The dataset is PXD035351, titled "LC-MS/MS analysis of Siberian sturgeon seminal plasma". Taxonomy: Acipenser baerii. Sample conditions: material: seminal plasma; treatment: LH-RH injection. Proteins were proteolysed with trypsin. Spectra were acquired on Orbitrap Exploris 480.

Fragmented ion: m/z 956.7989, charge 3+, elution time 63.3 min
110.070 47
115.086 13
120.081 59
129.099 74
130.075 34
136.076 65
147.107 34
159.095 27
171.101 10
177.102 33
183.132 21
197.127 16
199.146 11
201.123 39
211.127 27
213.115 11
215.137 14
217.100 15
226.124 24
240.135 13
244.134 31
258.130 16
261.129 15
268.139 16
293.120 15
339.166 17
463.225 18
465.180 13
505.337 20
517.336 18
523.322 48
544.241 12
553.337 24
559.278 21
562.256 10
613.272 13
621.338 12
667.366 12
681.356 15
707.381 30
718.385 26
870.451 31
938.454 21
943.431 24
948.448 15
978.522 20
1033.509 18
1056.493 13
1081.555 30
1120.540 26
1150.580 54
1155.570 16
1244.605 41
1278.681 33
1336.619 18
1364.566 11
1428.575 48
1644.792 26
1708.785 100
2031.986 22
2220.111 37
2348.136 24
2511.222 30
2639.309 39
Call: EVGAYEAVQDDNWLKGDFISTVQQR, 0.60
Assignments: 120.081 (imm. F); 136.076 (imm. Y); 201.123 (a2); 339.166 (b4-H2O); 718.385 (y6); 978.522 (y8); 1150.580 (y10); 1278.681 (y11); 2031.986 (y17-H2O); 2220.111 (y19)